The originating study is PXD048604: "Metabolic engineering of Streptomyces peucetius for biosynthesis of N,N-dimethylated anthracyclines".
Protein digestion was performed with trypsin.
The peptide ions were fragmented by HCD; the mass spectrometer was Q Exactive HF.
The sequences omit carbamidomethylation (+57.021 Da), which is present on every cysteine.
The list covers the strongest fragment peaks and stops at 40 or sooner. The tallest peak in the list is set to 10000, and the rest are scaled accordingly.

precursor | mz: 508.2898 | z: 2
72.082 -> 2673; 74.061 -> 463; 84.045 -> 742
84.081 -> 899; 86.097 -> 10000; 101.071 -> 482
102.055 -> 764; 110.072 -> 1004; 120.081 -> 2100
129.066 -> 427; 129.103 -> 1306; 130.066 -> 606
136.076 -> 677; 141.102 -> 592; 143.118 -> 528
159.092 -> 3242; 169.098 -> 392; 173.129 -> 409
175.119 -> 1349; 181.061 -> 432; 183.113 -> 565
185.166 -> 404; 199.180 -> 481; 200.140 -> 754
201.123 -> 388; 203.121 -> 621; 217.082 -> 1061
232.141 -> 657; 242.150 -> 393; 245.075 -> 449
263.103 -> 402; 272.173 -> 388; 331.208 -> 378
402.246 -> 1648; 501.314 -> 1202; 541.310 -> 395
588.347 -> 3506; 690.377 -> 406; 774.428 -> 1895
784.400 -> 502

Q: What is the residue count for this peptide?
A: 10 residues.

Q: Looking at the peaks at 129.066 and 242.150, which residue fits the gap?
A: The two peaks differ by 113.084; this matches leucine or isoleucine (L/I), residue mass 113.084.

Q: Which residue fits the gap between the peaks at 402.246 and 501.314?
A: That is a gap of 99.068, so it matches valine (V) (residue mass 99.068).

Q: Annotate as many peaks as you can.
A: 175.119 y(1), 232.141 y(2), 331.208 y(3), 402.246 y(4), 501.314 y(5), 588.347 y(6), 774.428 y(7), 129.066 b(2), 242.150 b(3), 101.071 a(2), 72.082 imm V, 86.097 imm L/I, 159.092 imm W

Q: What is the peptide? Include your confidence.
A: AGIWSVAVGR (prob. 0.99)

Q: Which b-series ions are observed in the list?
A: b2 and b3.